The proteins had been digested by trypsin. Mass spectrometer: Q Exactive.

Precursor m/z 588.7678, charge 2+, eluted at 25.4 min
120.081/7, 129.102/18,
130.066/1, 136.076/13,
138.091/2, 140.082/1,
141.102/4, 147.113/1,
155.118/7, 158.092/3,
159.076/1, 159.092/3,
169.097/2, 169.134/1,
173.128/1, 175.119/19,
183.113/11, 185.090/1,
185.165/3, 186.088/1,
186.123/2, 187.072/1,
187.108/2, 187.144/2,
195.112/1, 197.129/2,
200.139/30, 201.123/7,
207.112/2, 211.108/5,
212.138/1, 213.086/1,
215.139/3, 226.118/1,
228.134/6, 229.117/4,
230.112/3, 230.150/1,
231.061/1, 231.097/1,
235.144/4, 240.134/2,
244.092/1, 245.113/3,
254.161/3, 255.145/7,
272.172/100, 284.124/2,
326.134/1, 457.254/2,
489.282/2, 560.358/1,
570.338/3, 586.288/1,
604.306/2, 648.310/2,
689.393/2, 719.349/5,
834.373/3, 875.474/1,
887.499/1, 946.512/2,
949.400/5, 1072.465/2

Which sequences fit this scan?
NLDDANFDPR, probability 99%

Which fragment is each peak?
y1 175.119; y2 272.172; y5 648.310; y6 719.349; y7 834.373; y8 949.400; b2 228.134; y1-NH3 158.092; y2-H2O 254.161; y2-NH3 255.145; b2-NH3 211.108; b3-NH3 326.134; a2 200.139; int(DA-CO) 159.076; int(DP-CO) 185.090; int(AN) 186.088; int(DA) 187.072; int(LD-CO) 201.123; int(DP) 213.086; int(LD) 229.117; int(DD) 231.061; imm. F 120.081

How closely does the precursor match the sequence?
The theoretical value, m/z 588.7676, yields a relative error of +0.3 ppm.

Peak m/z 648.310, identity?
You are looking at y5 at m/z 648.310, which corresponds to the last 5 residues (NFDPR), charge 1+.

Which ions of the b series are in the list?
b2.

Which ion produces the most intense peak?
The peak at m/z 272.172 is y2: the last 2 residues (PR), charge 1+.